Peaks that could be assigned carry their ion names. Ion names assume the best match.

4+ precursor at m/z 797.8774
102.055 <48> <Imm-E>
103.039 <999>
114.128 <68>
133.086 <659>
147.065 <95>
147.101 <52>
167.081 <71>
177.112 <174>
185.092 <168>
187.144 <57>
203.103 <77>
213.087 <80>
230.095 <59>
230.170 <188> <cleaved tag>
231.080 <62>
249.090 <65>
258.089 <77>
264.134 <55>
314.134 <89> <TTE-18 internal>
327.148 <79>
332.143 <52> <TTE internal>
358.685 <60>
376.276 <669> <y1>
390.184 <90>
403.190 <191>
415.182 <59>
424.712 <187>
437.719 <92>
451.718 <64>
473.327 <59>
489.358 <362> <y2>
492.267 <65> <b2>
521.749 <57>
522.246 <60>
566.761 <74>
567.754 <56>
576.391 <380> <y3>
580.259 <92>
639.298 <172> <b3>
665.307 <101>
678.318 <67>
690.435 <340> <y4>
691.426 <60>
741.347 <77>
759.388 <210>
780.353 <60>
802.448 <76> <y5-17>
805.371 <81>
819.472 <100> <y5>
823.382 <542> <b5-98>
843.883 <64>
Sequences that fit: {"[+229.1629]-DFM[+15.9949]TT[+79.9663]PPC[+57.0215]ITTETISTTM[+15.9949]ENSLK[+229.1629]": "55%", "[+229.1629]-DFM[+15.9949]T[+79.9663]TPPC[+57.0215]ITTETISTTM[+15.9949]ENSLK[+229.1629]": "25%", "other": "20%"}

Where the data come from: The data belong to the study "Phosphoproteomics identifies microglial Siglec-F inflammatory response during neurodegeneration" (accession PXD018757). The origin of the sample is Mus musculus. Conditions of this sample: method: TMT labelled, phosphopeptide enrichment, LC-MS/MS. The sample was digested using trypsin. Frag. method: HCD.